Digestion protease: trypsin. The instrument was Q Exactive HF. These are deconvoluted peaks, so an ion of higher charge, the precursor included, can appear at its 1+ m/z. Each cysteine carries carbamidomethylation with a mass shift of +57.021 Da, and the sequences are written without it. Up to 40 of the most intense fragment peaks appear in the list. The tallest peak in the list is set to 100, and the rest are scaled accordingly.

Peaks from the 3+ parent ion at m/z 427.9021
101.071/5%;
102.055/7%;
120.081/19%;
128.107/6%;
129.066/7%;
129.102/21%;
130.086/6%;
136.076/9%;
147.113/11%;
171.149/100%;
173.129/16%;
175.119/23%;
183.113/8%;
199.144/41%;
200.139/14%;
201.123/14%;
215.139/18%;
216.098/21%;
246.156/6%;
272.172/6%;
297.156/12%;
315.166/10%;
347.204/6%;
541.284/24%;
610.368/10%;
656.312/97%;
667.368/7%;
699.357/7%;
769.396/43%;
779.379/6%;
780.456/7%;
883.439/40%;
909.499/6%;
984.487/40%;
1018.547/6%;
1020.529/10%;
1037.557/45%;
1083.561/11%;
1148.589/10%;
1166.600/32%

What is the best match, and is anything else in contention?
VVVTNLN(+0.98)GHTAR
How sure: very high, 99%

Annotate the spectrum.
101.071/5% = none;
102.055/7% = none;
120.081/19% = none;
128.107/6% = none;
129.066/7% = none;
129.102/21% = none;
130.086/6% = none;
136.076/9% = none;
147.113/11% = none;
171.149/100% = a(2);
173.129/16% = VT-CO internal;
175.119/23% = y(1);
183.113/8% = VT-H2O internal;
199.144/41% = b(2);
200.139/14% = none;
201.123/14% = VT internal;
215.139/18% = none;
216.098/21% = TN internal;
246.156/6% = y(2);
272.172/6% = none;
297.156/12% = VTN-H2O internal;
315.166/10% = VTN internal;
347.204/6% = y(3);
541.284/24% = y(5);
610.368/10% = none;
656.312/97% = y(6);
667.368/7% = none;
699.357/7% = none;
769.396/43% = y(7);
779.379/6% = none;
780.456/7% = none;
883.439/40% = y(8);
909.499/6% = none;
984.487/40% = y(9);
1018.547/6% = none;
1020.529/10% = none;
1037.557/45% = none;
1083.561/11% = y(10);
1148.589/10% = none;
1166.600/32% = none

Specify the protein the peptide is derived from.
Elongator complex protein 2 (ELP2, Q6IA86), residues 49 to 60.

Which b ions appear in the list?
b2.

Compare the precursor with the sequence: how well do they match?
A theoretical m/z of 427.9018 puts the error at +0.6 ppm.

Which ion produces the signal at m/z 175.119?
Identity of m/z 175.119: y(1) - the last residue (R), charge 1+.